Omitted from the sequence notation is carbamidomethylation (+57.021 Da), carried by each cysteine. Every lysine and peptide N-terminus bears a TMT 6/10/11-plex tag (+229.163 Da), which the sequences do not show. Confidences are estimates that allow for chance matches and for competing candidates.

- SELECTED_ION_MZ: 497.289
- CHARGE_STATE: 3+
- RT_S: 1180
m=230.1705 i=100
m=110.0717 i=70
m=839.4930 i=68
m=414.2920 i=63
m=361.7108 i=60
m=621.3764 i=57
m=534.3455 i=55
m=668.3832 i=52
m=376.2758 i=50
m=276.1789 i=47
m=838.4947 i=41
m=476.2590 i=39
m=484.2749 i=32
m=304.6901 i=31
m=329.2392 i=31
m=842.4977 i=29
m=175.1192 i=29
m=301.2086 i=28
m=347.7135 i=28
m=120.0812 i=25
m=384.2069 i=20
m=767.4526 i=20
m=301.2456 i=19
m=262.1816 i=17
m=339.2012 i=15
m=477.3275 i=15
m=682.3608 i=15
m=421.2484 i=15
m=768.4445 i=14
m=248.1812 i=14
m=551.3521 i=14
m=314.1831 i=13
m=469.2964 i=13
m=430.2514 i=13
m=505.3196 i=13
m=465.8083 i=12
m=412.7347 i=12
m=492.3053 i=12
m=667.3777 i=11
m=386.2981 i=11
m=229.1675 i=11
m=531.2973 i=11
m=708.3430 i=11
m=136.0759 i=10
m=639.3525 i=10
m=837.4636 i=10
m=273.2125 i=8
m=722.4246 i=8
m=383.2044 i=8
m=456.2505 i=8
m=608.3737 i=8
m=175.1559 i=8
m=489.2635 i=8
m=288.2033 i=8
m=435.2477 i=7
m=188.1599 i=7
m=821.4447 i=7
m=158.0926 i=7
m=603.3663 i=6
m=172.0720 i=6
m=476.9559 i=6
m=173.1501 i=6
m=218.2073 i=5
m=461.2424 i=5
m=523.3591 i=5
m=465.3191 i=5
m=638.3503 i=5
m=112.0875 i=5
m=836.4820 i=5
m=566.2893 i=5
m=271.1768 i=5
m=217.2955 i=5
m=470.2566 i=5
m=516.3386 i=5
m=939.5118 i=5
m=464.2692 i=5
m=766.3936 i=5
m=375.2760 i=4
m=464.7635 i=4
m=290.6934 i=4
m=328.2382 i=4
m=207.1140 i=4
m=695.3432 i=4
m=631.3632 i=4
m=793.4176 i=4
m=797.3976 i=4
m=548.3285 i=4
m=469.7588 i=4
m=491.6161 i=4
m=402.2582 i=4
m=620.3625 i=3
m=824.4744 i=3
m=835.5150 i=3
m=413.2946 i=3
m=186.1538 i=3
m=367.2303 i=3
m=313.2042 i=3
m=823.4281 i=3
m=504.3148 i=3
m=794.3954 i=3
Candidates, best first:
1. AIHGNFSGTK - 0.99
Chemical formula: C61[13C]8H110N16[15N]2O18 | Explained intensity: 45% | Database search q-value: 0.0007 | Protein match: Splicing factor 3B subunit 3 (Sf3b3, E9PT66) | Residues: 17-26 | Species: Rattus norvegicus | Precursor neutral mass: 1488.845 Da | Residues whose order the peaks leave open: none
Peak annotations: 230.1705 -> cleaved tag, 110.0717 -> Imm-H, 414.2920 -> b(2), 361.7108 -> b(5)++, 621.3764 -> y(4), 534.3455 -> y(3), 376.2758 -> y(1), 276.1789 -> b(3)++, 304.6901 -> b(4)++, 301.2086 -> b(1), 120.0812 -> Imm-F, 477.3275 -> y(2), 768.4445 -> y(5), 551.3521 -> b(3), 386.2981 -> a(2), 273.2125 -> a(1), 722.4246 -> b(5), 608.3737 -> b(4), 435.2477 -> b(6)++, 603.3663 -> y(4)-H2O, 523.3591 -> a(3), 470.2566 -> y(7)++, 516.3386 -> y(3)-H2O, 939.5118 -> y(7), 469.7588 -> b(7)-H2O++, 491.6161 -> precursor-NH3+++

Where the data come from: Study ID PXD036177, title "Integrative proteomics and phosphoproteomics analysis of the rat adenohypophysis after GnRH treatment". The sample comes from Rattus norvegicus. The sample: material: adenohypophysis; multiplexed conditions: negative control and GnRH (gonadorelin) treated. Protease: trypsin. Acquired on Q Exactive HF with HCD.